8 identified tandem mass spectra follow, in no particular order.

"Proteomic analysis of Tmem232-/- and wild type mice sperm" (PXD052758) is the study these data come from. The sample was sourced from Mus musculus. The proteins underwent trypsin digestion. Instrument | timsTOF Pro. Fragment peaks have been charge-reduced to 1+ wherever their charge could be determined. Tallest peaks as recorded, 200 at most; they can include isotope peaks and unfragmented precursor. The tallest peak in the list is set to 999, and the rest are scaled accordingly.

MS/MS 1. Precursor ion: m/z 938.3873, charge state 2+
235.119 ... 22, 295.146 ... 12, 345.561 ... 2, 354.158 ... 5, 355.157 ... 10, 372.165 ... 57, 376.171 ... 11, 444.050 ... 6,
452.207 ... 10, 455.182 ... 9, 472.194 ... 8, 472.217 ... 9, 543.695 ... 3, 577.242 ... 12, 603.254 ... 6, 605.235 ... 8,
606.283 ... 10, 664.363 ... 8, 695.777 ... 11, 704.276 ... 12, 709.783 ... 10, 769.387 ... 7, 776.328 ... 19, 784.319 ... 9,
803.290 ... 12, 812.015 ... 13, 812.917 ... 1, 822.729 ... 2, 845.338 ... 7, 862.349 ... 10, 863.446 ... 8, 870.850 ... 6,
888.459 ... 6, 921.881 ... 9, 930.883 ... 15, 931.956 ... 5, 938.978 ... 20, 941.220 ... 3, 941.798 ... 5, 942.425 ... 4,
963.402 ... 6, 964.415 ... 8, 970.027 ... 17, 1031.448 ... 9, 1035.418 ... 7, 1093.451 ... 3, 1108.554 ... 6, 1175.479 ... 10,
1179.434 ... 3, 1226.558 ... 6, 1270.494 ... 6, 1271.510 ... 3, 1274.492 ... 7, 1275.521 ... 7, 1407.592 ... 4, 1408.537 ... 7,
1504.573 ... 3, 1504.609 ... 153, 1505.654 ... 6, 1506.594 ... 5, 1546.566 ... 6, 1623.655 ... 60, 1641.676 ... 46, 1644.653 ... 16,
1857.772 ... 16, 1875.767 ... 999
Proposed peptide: AYHPHC(+57.02)FTC(+57.02)VMC(+57.02)HR
Chance of being right: 90%
PTMs: carbamidomethylation on C6, carbamidomethylation on C9 and carbamidomethylation on C12
Error: +0.8 ppm
Bond coverage: 8 of 13
Annotation: 472.217: y3, 603.254: y4, 862.349: y6, 963.402: y7, 1270.494: y9, 704.276: y10²⁺, 1504.609: y11, 1641.676: y12, 372.165: b3, 606.283: b5, 295.146: y2-NH3, 455.182: y3-NH3, 845.338: y6-NH3, 1093.451: y8-NH3, 695.777: y10-NH3²⁺, 1623.655: y12-H2O, 354.158: b3-H2O, 1546.566: b12-H2O, 1875.767: precursor

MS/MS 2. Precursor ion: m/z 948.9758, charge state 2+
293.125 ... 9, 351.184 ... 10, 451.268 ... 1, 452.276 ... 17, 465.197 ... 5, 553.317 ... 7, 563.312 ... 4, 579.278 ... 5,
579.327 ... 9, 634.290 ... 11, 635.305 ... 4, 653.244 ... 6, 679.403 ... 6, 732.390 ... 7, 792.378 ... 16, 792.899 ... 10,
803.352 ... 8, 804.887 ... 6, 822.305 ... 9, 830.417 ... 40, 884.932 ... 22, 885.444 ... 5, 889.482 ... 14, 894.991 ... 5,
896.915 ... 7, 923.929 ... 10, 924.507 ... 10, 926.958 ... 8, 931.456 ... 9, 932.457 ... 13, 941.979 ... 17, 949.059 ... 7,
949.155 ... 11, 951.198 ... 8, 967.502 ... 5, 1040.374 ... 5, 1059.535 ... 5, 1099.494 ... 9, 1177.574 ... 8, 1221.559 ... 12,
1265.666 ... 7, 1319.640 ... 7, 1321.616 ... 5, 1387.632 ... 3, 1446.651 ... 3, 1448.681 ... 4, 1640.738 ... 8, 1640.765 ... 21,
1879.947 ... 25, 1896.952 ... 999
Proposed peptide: KKGHQVC(+57.02)QTPVGIEC(+57.02)R
Chance of being right: 90%
PTMs: carbamidomethylation on C7 and carbamidomethylation on C15
Error: -4.6 ppm
Bond coverage: 7 of 15
Annotation: 634.290: y5, 830.417: y7, 931.456: y8, 1059.535: y9, 792.378: y13²⁺, 1640.765: y14, 884.932: y15²⁺, 1896.952: precursor

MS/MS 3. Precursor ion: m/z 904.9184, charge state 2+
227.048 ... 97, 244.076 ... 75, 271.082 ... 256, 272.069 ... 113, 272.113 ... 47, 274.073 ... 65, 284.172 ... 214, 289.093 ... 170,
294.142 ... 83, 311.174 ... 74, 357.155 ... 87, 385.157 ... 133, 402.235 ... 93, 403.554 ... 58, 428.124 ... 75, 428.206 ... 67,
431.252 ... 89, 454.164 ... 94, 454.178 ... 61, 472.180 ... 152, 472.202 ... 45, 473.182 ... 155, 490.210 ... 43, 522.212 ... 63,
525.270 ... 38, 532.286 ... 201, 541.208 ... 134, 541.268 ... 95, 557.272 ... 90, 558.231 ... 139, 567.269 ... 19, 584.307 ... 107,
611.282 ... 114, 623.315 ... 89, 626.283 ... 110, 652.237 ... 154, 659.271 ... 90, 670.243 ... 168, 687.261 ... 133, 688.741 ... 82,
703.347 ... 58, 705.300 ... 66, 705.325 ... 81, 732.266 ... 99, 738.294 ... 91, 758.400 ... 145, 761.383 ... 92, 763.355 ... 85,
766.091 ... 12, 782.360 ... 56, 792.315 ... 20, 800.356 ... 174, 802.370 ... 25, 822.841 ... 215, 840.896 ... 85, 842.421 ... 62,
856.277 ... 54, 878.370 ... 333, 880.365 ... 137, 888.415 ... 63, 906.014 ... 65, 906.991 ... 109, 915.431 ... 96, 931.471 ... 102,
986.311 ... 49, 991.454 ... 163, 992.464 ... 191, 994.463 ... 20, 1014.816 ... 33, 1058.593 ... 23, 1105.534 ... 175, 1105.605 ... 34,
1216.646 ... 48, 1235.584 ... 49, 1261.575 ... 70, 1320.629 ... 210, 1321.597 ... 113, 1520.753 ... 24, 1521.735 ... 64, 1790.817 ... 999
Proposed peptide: QC(+57.02)LSSELLDAC(+57.02)TFHK
Chance of being right: 99%
PTMs: carbamidomethylation on C2 and carbamidomethylation on C11
Error: -0.6 ppm
Bond coverage: 9 of 14
Annotation: 284.172: y2, 532.286: y4, 763.355: y6, 878.370: y7, 991.454: y8, 1320.629: y11, 1520.753: y13, 840.896: y14²⁺, 289.093: b2, 705.300: b6, 931.471: b8, 271.082: b2-H2O, 272.069: b2-NH3, 385.157: b3-NH3, 472.180: b4-NH3, 558.231: b5-H2O, 800.356: b7-H2O, 992.464: y8 isotope

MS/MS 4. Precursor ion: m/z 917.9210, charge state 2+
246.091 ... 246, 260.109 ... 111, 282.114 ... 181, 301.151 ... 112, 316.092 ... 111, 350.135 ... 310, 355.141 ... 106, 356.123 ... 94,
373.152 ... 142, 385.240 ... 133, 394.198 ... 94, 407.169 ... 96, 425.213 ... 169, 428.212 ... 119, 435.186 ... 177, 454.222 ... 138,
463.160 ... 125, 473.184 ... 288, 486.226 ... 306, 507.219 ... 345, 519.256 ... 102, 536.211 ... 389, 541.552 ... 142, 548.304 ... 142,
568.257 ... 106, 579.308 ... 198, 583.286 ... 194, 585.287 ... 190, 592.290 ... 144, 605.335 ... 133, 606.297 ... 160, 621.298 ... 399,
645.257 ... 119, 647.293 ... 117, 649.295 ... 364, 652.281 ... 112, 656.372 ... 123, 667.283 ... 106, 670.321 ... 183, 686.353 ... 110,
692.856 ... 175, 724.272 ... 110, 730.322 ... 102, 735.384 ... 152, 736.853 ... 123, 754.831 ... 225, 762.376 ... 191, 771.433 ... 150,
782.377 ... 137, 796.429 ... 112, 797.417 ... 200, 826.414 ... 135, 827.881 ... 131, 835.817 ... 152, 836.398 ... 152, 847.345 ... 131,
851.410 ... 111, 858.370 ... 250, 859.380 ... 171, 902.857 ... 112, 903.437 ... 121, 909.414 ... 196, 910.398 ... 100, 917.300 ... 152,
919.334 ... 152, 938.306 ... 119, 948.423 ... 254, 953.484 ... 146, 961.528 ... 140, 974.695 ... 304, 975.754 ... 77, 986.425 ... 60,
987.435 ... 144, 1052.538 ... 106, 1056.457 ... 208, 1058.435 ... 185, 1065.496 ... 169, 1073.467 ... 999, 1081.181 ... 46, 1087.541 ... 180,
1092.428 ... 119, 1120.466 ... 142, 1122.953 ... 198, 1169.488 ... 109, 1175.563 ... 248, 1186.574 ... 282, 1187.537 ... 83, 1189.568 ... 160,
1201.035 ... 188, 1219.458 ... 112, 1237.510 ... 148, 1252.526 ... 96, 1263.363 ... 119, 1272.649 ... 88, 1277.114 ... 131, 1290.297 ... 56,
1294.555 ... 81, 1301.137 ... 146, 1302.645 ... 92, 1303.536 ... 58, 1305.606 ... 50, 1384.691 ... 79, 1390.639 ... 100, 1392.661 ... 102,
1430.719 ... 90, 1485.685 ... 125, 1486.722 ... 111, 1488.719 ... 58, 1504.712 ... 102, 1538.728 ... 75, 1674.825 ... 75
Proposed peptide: YWGEIISQQYNYDR
Chance of being right: 99%
PTMs: none
Error: -2.6 ppm
Bond coverage: 9 of 13
Annotation: 730.322: y5, 858.370: y6, 986.425: y7, 1073.467: y8, 1485.685: y12, 836.398: y13²⁺, 407.169: b3, 536.211: b4, 649.295: b5, 762.376: b6, 827.881: y13-NH3²⁺, 621.298: a5, 909.414: precursor-NH3²⁺, 507.219: SQQY internal, 859.380: y6 isotope

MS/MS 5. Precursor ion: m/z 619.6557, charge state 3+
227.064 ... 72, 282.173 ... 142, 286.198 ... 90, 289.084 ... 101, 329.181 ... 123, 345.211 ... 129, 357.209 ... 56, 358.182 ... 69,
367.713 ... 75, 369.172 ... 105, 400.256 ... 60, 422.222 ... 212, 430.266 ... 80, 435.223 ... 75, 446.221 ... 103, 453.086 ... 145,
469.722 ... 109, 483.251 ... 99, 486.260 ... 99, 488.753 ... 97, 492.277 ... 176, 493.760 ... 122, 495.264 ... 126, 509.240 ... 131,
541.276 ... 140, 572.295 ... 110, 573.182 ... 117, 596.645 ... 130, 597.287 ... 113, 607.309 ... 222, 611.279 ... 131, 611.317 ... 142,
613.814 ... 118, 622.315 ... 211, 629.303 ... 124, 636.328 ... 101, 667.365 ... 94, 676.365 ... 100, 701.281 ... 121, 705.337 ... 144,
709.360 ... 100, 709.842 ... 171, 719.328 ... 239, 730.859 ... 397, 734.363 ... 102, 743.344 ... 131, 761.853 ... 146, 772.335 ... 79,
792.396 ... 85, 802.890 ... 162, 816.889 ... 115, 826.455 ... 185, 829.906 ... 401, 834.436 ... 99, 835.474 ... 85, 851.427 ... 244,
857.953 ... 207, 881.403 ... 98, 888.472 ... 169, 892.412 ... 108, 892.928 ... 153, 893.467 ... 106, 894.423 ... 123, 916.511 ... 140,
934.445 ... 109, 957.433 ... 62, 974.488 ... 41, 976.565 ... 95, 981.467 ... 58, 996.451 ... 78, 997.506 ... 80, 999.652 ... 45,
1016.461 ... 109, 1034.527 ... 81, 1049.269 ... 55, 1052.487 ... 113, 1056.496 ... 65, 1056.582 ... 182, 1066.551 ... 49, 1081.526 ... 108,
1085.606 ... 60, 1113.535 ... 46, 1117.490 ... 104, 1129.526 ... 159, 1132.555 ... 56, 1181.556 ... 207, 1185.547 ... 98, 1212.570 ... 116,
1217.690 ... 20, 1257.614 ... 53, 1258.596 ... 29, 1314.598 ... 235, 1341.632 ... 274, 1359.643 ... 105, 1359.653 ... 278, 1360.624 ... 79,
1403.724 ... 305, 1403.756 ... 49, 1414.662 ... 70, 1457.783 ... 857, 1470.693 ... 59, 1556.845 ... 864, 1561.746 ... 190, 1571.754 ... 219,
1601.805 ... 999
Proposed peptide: AALPSHVVTM(+15.99)LDNFPTK
Chance of being right: 90%
PTMs: oxidation on M10
Error: -2.7 ppm
Bond coverage: 9 of 16
Annotation: 345.211: y3, 492.277: y4, 834.436: y7, 981.467: y8, 709.360: y12²⁺, 1601.805: y14, 857.953: y15²⁺, 572.295: y15³⁺, 893.467: y16²⁺, 676.365: b7, 792.396: y14-H2O²⁺

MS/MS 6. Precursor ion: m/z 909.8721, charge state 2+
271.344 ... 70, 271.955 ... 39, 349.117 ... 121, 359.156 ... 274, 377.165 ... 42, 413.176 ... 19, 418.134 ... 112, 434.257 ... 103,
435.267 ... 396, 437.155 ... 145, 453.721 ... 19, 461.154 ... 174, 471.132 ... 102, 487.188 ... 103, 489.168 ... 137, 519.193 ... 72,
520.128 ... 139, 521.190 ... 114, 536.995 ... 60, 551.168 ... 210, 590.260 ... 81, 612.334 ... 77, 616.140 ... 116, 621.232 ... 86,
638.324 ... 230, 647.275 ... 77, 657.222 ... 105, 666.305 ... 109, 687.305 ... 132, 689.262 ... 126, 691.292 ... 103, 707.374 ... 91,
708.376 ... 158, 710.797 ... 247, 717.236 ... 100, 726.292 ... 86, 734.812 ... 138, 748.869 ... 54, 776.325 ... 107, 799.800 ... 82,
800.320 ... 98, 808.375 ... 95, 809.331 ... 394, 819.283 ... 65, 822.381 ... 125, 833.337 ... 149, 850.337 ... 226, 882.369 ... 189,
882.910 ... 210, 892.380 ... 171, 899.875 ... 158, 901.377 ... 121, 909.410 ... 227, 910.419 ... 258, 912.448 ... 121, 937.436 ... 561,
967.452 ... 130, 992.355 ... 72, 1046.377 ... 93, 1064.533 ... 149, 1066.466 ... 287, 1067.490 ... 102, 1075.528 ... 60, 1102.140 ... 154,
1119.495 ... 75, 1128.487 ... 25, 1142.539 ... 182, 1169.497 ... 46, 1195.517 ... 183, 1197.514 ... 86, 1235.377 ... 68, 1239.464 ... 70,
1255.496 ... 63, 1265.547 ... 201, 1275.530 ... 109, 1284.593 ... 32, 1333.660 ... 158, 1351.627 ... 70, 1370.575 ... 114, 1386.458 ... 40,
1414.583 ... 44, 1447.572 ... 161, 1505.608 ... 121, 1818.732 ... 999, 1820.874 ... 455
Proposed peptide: TTC(+57.02)SSSEEDDC(+57.02)ISLSK
Chance of being right: 90%
PTMs: carbamidomethylation on C3 and carbamidomethylation on C11
Error: +0.1 ppm
Bond coverage: 5 of 15
Annotation: 434.257: y4, 707.374: y6, 937.436: y8, 1066.466: y9, 1195.517: y10, 800.320: y14-NH3²⁺, 850.337: y15-H2O²⁺, 519.193: b5-H2O, 901.377: precursor-NH3²⁺, 1818.732: precursor

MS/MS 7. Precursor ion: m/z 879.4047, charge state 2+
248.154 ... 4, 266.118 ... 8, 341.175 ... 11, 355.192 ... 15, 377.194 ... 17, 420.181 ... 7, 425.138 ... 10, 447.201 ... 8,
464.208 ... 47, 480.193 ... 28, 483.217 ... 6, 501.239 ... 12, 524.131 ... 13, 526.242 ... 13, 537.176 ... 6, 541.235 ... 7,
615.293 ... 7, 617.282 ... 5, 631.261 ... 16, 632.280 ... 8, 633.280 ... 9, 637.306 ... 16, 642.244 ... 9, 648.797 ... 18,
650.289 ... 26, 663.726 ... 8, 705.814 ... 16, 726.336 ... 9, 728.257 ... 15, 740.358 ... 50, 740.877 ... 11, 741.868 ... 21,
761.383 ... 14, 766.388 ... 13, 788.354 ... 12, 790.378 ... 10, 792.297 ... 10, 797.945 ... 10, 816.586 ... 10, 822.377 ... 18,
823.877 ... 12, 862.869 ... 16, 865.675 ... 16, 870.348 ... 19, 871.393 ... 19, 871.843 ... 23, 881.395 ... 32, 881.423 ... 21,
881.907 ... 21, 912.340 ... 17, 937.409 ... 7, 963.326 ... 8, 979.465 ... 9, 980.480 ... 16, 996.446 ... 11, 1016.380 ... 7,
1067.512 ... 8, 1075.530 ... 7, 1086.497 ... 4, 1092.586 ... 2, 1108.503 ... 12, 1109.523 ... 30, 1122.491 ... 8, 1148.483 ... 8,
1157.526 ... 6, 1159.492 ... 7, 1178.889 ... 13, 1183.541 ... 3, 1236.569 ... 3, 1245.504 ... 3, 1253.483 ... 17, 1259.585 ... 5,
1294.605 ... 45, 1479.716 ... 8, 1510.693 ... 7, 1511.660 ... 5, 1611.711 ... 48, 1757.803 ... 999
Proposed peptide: YDGKWEVDEMKETK
Chance of being right: 90%
PTMs: none
Error: -1.7 ppm
Bond coverage: 8 of 13
Annotation: 248.154: y2, 377.194: y3, 979.465: y8, 1108.503: y9, 1294.605: y10, 1479.716: y12, 740.358: y12²⁺, 464.208: b4, 650.289: b5, 1253.483: b10, 1611.711: b13, 632.280: b5-H2O, 1757.803: precursor

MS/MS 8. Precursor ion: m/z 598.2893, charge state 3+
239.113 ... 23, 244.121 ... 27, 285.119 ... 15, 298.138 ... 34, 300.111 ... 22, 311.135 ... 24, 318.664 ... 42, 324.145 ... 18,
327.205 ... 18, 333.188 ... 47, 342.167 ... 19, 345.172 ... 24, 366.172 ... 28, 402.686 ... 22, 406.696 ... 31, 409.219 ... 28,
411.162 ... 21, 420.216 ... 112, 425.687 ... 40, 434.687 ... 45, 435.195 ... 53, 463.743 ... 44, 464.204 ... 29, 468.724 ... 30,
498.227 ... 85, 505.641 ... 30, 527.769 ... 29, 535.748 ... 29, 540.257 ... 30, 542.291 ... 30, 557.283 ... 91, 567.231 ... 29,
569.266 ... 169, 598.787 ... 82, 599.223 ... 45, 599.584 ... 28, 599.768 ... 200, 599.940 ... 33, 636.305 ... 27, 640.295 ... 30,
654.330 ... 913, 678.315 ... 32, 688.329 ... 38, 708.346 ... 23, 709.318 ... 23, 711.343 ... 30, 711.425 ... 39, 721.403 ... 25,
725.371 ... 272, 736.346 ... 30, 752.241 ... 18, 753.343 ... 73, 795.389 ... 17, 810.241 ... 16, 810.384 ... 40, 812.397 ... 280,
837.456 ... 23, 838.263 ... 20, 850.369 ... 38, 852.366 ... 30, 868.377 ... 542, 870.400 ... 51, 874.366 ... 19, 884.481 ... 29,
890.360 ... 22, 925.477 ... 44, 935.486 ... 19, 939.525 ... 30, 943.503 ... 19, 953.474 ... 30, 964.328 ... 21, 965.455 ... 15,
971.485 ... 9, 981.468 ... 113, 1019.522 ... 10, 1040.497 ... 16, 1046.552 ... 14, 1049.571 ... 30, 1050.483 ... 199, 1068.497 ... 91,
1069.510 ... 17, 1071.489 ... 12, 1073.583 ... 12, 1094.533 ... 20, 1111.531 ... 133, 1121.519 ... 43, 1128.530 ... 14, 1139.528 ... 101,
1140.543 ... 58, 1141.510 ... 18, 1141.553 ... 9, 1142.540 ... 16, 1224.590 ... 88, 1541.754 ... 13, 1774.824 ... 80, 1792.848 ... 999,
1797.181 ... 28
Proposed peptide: RPEDAPSDLSAPHSSAR
Chance of being right: 99%
PTMs: none
Error: -2.2 ppm
Bond coverage: 10 of 16
Annotation: 333.188: y3, 420.216: y4, 557.283: y5, 654.330: y6, 725.371: y7, 812.397: y8, 406.696: y8²⁺, 925.477: y9, 1040.497: y10, 1224.590: y12, 498.227: b4, 569.266: b5, 753.343: b7, 868.377: b8, 434.687: b8²⁺, 981.468: b9, 1068.497: b10, 1139.528: b11, 540.257: y5-NH3, 318.664: y6-H2O²⁺, 708.346: y7-NH3, 795.389: y8-NH3, 810.384: y16-NH3²⁺, 366.172: b3-NH3, 850.369: b8-H2O, 425.687: b8-H2O²⁺, 1050.483: b10-H2O, 1121.519: b11-H2O, 678.315: b13-H2O²⁺, 1111.531: a11, 1792.848: precursor